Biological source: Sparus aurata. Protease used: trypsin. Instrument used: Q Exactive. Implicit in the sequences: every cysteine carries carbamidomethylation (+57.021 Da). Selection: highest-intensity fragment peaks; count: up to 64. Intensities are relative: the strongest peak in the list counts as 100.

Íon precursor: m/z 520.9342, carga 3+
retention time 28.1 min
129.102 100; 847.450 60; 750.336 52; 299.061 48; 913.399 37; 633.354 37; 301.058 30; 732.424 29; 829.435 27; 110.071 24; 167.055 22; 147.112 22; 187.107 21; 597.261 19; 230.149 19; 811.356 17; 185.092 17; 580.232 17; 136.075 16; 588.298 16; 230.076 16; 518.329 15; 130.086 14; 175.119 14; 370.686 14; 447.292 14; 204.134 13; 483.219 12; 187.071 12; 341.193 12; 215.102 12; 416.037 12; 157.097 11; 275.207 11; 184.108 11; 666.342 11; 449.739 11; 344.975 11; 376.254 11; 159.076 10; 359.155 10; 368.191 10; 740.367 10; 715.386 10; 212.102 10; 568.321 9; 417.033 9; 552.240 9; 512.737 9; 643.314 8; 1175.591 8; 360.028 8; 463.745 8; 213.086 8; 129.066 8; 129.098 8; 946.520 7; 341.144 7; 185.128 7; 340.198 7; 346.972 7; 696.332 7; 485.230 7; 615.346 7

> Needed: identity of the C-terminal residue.
Lysine, written K.

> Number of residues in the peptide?
The peptide is 16 residues long.

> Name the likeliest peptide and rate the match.
AGTGVDNVDVDAATKK
Posterior probability: 0.99

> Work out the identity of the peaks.
y1-H2O 129.102
y8 847.450
y6 633.354
y7 732.424
y8-H2O 829.435
y1 147.112
b7-H2O 597.261
b9-H2O 811.356
y11 2+ 588.298
y5 518.329
y1-NH3 130.086
y4 447.292
b6-H2O 483.219
y2 275.207
y13 2+ 666.342
y3 376.254
int DAAT 359.155
b5-H2O 368.191
b3-H2O 212.102
y11 1175.591
b2 129.066
y9 946.520
b8-H2O 696.332
y6-H2O 615.346

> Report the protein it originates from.
D-3-phosphoglycerate dehydrogenase (PHGDH, A0A671YUI3), residues 76 to 91.

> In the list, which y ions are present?
y1, y2, y3, y4, y5, y6, y7, y8, y9, y11 and y13.

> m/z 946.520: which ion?
The peak at m/z 946.520 comes from y9, that is, the last 9 residues (VDVDAATKK), charge 1+.

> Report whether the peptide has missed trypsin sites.
After K15; 1 in total.